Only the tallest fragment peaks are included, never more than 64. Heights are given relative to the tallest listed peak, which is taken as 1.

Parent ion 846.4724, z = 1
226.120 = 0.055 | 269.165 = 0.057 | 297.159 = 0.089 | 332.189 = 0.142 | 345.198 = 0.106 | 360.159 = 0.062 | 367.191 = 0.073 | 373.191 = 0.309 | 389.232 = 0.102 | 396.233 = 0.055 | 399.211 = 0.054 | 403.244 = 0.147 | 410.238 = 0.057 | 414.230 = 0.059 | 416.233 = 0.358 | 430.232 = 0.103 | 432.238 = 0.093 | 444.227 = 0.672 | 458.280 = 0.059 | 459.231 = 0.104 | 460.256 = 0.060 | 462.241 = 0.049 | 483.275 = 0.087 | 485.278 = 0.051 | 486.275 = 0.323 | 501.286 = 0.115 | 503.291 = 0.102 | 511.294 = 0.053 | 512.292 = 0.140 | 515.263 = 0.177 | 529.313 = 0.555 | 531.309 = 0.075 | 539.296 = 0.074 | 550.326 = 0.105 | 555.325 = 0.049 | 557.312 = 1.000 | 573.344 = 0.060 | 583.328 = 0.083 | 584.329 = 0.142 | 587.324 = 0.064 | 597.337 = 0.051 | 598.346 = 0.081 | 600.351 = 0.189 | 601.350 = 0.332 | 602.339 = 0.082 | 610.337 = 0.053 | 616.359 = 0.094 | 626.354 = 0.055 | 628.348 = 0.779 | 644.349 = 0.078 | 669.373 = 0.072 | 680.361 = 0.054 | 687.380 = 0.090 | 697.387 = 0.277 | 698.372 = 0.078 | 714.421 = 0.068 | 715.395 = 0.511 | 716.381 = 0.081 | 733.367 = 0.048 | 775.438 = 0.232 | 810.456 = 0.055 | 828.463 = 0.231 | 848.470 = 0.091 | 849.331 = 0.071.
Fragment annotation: {"557.312": "b6", "628.348": "b7", "444.227": "b5", "529.313": "a6", "416.233": "a5", "486.275": "internal PGAFI", "373.191": "internal PGAF", "775.438": "y8", "828.463": "parent-H2O", "600.351": "a7", "550.326": "y5", "297.159": "b4", "539.296": "b6-H2O", "269.165": "a4", "226.120": "b3", "610.337": "b7-H2O"}
Candidate sequences:
- APGAFIASL: 99%
Modified residues: none; Formula: C40H63N9O11; Calculated mass: 845.4647 Da; Mass error: +0.5 ppm; Matched intensity: 51%; Taxon: Homo sapiens; Observed mass: 845.465 Da; Stretches of unproven order: P2-G3, S8-L9

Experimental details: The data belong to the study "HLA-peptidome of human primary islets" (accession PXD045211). The origin of the sample is Homo sapiens. The sample: material: pancreatic islets; clinical group: non-diabetic donor; treatment: none (untreated); extract: HLA class I-bound peptides (W6/32 immunoprecipitation). These are peptides measured without any protease digest. Instrument of acquisition: timsTOF SCP.